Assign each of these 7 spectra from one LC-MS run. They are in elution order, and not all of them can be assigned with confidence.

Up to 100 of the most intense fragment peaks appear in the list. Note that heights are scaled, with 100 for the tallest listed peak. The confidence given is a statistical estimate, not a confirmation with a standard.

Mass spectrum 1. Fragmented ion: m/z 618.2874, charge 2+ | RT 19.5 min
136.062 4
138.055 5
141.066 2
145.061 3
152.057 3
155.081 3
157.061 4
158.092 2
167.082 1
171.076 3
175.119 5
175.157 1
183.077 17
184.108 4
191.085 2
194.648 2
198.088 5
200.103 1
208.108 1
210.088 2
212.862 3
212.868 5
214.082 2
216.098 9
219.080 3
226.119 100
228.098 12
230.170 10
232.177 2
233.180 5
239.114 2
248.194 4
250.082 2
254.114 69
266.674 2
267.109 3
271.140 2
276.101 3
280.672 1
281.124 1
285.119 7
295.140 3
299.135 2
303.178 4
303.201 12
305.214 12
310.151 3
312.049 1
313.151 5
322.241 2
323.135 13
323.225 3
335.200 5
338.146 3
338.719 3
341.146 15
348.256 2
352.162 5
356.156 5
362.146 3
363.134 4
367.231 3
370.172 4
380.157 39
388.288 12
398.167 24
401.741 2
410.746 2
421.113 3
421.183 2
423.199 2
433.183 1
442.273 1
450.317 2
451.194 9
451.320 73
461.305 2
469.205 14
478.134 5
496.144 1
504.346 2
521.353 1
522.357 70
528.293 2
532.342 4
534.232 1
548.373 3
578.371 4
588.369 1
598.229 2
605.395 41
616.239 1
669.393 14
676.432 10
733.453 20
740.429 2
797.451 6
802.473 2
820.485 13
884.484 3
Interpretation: [Acetyl]-AS[Phospho]ASGAM[Oxidation]AK[TMTpro]
Estimated confidence: secure
Marked peaks: {"183.08": "b(2)-H3PO4", "198.09": "int ASG-H2O", "216.10": "int ASG", "254.11": "b(3)-H3PO4", "276.10": "int GAM[Oxidation]", "305.21": "whole tag", "341.15": "b(4)-H3PO4", "363.13": "int SGAM[Oxidation]", "398.17": "b(5)-H3PO4", "421.11": "b(4)-H2O", "451.32": "y(1)", "469.21": "b(6)-H3PO4", "478.13": "b(5)-H2O", "496.14": "b(5)", "504.35": "y(2)-H2O", "522.36": "y(2)", "605.40": "y(3)-CH4SO", "616.24": "b(7)-H3PO4", "669.39": "y(3)", "676.43": "y(4)-CH4SO", "733.45": "y(5)-CH4SO", "740.43": "y(4)", "797.45": "y(5)", "820.49": "y(6)-CH4SO", "884.48": "y(6)"}

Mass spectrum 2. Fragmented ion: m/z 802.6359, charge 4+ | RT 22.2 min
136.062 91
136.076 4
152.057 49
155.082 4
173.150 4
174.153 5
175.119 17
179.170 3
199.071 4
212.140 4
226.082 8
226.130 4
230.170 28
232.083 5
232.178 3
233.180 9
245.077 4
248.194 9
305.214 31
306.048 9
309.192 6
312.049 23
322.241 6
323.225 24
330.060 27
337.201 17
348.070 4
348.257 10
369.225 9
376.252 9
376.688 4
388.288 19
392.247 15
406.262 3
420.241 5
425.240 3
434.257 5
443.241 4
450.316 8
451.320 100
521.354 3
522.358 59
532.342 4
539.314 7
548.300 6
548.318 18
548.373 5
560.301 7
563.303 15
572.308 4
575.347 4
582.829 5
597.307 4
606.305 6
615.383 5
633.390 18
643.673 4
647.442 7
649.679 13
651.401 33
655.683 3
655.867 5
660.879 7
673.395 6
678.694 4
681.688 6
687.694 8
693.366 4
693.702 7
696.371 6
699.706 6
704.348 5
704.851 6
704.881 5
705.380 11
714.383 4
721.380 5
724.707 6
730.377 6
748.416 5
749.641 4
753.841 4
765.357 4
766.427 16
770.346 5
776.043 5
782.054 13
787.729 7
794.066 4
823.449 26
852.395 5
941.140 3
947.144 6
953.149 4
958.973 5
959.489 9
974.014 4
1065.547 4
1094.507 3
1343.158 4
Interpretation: [TMTpro]-SSS[Phospho]K[TMTpro]DSRPS[Phospho]QAAGDNQGDEAK[TMTpro]
Estimated confidence: outside chance
Alternatives: [TMTpro]-SS[Phospho]SK[TMTpro]DSRPS[Phospho]QAAGDNQGDEAK[TMTpro] [outside chance]; [TMTpro]-SSS[Phospho]K[TMTpro]DS[Phospho]RPSQAAGDNQGDEAK[TMTpro] [outside chance]; [TMTpro]-SS[Phospho]SK[TMTpro]DS[Phospho]RPSQAAGDNQGDEAK[TMTpro] [outside chance]
These differ only in where the modification sits.
Marked peaks under the best match: {"305.21": "whole tag", "392.25": "b(1)", "451.32": "y(1)", "522.36": "y(2)", "548.30": "b(3)-H3PO4", "548.32": "b(5)-H3PO4++", "597.31": "b(5)++", "633.39": "y(3)-H2O", "651.40": "y(3)", "748.42": "y(4)-H2O", "766.43": "y(4)", "823.45": "y(5)", "958.97": "y(16)-H3PO4++", "1065.55": "y(7)"}

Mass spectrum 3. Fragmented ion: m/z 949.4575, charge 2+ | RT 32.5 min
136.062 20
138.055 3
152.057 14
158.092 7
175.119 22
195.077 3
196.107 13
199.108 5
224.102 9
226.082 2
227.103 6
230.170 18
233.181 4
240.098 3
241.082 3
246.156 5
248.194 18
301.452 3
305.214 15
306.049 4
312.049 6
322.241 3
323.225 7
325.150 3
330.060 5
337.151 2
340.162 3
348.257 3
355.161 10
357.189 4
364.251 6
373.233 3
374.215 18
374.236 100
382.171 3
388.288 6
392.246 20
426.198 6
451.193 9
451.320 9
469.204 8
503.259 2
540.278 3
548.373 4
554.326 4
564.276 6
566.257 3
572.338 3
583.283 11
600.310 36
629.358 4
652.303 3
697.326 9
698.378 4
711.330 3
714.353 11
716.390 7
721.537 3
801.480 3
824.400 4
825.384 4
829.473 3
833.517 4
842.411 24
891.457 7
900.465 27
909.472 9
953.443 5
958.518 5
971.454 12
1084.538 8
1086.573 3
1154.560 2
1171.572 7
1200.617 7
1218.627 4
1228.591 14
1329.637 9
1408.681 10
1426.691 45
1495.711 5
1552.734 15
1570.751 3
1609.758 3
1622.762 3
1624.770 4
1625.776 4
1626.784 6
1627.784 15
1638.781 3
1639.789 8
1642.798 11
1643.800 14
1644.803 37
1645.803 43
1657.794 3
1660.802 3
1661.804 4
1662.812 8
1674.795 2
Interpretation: [TMTpro]-S[Phospho]PTGSLEQNPEQAR
Estimated confidence: secure
Marked peaks: {"158.09": "y(1)-NH3", "175.12": "y(1)", "246.16": "y(2)", "305.21": "whole tag", "337.15": "int PEQ-H2O", "340.16": "int QNP", "355.16": "int PEQ", "357.19": "y(3)-NH3", "374.22": "y(3)", "426.20": "int PEQA", "469.20": "int EQNP", "503.26": "y(4)", "572.34": "b(3)-H3PO4", "583.28": "y(5)-NH3", "600.31": "y(5)", "629.36": "b(4)-H3PO4", "652.30": "b(3)-H2O", "697.33": "y(6)-NH3", "714.35": "y(6)", "716.39": "b(5)-H3PO4", "824.40": "y(7)-H2O", "825.38": "y(7)-NH3", "829.47": "b(6)-H3PO4", "842.41": "y(7)", "900.47": "precursor-H3PO4++", "953.44": "y(8)-H2O", "958.52": "b(7)-H3PO4", "971.45": "y(8)", "1084.54": "y(9)", "1086.57": "b(8)-H3PO4", "1171.57": "y(10)", "1200.62": "b(9)-H3PO4", "1228.59": "y(11)", "1329.64": "y(12)", "1408.68": "y(13)-H2O", "1426.69": "y(13)"}

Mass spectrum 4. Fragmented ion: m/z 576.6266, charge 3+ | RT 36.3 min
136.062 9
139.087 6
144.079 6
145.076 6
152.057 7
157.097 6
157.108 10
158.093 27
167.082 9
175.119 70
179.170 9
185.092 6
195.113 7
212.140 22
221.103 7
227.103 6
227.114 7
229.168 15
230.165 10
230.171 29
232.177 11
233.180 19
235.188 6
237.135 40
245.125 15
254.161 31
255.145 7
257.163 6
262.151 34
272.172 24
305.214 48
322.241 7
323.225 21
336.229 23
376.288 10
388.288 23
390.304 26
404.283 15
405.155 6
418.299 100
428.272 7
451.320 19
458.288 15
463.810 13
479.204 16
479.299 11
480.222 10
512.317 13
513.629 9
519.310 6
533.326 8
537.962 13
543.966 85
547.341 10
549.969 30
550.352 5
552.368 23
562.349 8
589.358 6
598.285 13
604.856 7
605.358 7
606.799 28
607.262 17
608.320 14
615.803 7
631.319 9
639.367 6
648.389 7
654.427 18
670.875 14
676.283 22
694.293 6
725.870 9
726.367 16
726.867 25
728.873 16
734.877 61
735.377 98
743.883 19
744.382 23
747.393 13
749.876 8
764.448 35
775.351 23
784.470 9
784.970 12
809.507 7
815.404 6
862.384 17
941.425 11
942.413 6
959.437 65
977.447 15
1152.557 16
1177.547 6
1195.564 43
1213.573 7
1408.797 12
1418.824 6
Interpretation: [TMTpro]-IPRPSVS[Phospho]QGC[Carbamidomethyl]SR
Estimated confidence: secure
Marked peaks: {"157.11": "y(1)-H2O", "158.09": "y(1)-NH3", "175.12": "y(1)", "245.13": "y(2)-NH3", "262.15": "y(2)", "305.21": "whole tag", "336.23": "b(3)++", "390.30": "a(1)", "405.16": "y(3)-NH3", "418.30": "b(1)", "428.27": "b(5)++", "479.20": "y(4)", "480.22": "y(9)-H3PO4++", "512.32": "b(7)-H3PO4++", "543.97": "precursor-H3PO4+++", "604.86": "b(9)-H3PO4++", "605.36": "b(9)-H3PO4++ iso1", "606.80": "y(11)-H3PO4++", "607.26": "y(5)", "654.43": "b(3)-NH3", "676.28": "y(6)-H3PO4", "775.35": "y(7)-H3PO4", "862.38": "y(8)-H3PO4", "959.44": "y(9)-H3PO4"}

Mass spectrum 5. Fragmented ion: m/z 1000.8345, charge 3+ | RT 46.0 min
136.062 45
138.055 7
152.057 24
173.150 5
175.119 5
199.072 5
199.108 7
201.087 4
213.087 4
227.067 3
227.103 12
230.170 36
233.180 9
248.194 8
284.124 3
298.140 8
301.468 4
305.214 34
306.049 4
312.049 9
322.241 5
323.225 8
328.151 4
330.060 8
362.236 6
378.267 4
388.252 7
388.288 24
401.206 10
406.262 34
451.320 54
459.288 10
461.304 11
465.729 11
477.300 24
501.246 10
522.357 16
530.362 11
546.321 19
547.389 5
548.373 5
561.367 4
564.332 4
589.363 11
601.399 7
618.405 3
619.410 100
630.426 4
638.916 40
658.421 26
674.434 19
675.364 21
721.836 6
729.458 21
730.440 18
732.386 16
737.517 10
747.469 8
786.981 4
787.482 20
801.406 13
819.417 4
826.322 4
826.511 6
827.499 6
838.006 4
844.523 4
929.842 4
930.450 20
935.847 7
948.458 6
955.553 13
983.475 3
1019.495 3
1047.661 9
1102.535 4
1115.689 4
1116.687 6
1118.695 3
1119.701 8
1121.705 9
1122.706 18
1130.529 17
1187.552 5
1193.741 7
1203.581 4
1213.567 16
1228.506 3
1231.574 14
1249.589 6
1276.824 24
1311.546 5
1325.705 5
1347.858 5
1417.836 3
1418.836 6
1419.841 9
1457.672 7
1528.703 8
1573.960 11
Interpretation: [TMTpro]-TAS[Phospho]EGSEAET[Phospho]PEAPK[TMTpro]QPAK[TMTpro]
Estimated confidence: favoured
Alternatives: [TMTpro]-TASEGS[Phospho]EAET[Phospho]PEAPK[TMTpro]QPAK[TMTpro] [outside chance]
These differ only in where the modification sits.
Marked peaks under the best match: {"199.11": "int PE-CO", "201.09": "int EA", "227.10": "int PE", "298.14": "int PEA", "305.21": "whole tag", "378.27": "a(1)", "406.26": "b(1)", "451.32": "y(1)", "459.29": "b(2)-H2O", "477.30": "b(2)", "522.36": "y(2)", "530.36": "int PK[TMTpro]", "546.32": "b(3)-H3PO4", "561.37": "int K[TMTpro]Q", "601.40": "y(3)-H2O", "619.41": "y(3)", "638.92": "y(6)++", "658.42": "int PK[TMTpro]Q", "674.43": "y(7)++", "675.36": "b(4)-H3PO4", "729.46": "y(4)-H2O", "730.44": "y(4)-NH3", "732.39": "b(5)-H3PO4", "747.47": "y(4)", "787.48": "y(9)++", "819.42": "b(6)-H3PO4", "826.51": "int PK[TMTpro]QPA", "827.50": "int PEAPK[TMTpro]", "948.46": "b(7)-H3PO4", "955.55": "int PEAPK[TMTpro]Q", "1019.50": "b(8)-H3PO4", "1228.51": "b(9)-H2O", "1276.82": "y(6)", "1347.86": "y(7)", "1573.96": "y(9)"}

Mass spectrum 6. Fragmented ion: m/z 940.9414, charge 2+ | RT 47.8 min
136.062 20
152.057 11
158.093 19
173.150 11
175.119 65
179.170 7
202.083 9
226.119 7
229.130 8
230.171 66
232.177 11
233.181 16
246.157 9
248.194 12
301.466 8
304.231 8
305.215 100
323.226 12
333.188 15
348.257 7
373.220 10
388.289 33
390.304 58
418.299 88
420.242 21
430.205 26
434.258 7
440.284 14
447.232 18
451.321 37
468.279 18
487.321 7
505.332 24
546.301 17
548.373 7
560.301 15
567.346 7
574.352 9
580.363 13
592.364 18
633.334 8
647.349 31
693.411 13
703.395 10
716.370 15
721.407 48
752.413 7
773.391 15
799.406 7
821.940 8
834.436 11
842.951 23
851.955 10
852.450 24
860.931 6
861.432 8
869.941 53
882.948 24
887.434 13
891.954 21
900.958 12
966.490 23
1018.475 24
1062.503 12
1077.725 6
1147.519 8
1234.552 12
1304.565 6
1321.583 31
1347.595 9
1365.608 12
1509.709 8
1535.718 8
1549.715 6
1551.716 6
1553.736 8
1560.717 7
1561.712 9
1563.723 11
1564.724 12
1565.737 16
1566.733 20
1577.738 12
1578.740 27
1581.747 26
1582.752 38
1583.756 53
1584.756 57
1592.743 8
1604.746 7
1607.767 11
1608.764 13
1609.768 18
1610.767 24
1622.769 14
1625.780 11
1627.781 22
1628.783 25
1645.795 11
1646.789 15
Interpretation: [TMTpro]-LSSEMNTS[Phospho]TVNSAR
Estimated confidence: probable
Alternatives: [TMTpro]-LSSEMNT[Phospho]STVNSAR [outside chance]
These differ only in where the modification sits.
Marked peaks under the best match: {"158.09": "y(1)-NH3", "175.12": "y(1)", "229.13": "y(2)-NH3", "246.16": "y(2)", "305.22": "whole tag", "333.19": "y(3)", "390.30": "a(1)", "418.30": "b(1)", "430.21": "y(4)-NH3", "447.23": "y(4)", "487.32": "b(2)-H2O", "505.33": "b(2)", "546.30": "y(5)", "574.35": "b(3)-H2O", "592.36": "b(3)", "647.35": "y(6)", "693.41": "a(4)", "703.40": "b(4)-H2O", "716.37": "y(7)-H3PO4", "721.41": "b(4)", "834.44": "b(5)-H2O", "852.45": "b(5)", "891.95": "precursor-H3PO4++", "966.49": "b(6)", "1062.50": "y(10)-H3PO4", "1365.61": "y(13)-H3PO4"}

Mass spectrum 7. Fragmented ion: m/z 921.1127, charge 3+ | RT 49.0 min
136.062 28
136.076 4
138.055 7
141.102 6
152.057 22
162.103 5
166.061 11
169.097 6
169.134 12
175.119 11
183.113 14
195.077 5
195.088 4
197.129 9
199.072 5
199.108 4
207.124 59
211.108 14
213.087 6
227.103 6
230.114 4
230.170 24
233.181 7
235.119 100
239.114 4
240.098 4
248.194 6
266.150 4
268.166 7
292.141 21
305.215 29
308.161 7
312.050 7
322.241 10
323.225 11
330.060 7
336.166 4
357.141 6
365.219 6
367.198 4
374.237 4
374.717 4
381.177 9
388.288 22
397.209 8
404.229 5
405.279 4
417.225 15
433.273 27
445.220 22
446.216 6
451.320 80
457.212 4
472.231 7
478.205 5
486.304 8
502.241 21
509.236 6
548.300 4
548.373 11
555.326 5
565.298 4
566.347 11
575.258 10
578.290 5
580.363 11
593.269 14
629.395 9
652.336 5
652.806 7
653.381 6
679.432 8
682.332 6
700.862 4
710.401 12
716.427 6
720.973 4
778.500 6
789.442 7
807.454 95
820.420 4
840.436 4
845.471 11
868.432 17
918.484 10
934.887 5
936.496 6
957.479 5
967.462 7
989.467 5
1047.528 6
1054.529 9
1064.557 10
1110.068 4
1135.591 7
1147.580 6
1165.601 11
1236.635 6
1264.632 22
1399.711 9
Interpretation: [Acetyl]-S[Phospho]VPHGPTPAPVAEPHTQEPGSDK[TMTpro]
Estimated confidence: secure
Marked peaks: {"211.11": "b(2)-H3PO4", "266.15": "int PAP", "268.17": "int APV", "292.14": "int PHG", "305.22": "whole tag", "308.16": "b(3)-H3PO4", "336.17": "int PHT", "357.14": "int PGSD", "365.22": "int PAPV", "367.20": "int PTPA", "397.21": "int PVAE", "404.23": "y(5)++", "445.22": "b(4)-H3PO4", "451.32": "y(1)", "502.24": "b(5)-H3PO4", "565.30": "int PAPVAE", "566.35": "y(2)", "593.27": "int PHTQE", "653.38": "y(3)", "710.40": "y(4)", "789.44": "y(5)-H2O", "807.45": "y(5)", "868.43": "b(9)-H3PO4", "918.48": "y(6)-H2O", "936.50": "y(6)", "1047.53": "y(7)-NH3", "1064.56": "y(7)", "1110.07": "y(19)++", "1135.59": "b(12)-H3PO4", "1165.60": "y(8)", "1264.63": "b(13)-H3PO4", "1399.71": "y(10)"}

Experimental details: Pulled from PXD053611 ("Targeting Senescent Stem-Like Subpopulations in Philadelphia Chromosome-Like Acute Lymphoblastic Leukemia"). This sample is of Mus musculus origin. Sample conditions: run type: fraction series; material: leukemia cells from xenograft; health: CRLF2-rearranged Ph-like B-cell acute lymphoblastic leukemia; treatment: ruxolitinib in vivo; extract: TiO2 phosphopeptide enrichment; mixed channels: ruxolitinib 0, 3, 7, 28, 56 days in two xenograft models; fraction: 8. Protease used: trypsin. Mass spectrometer: Q Exactive HF. Fragmentation method: HCD.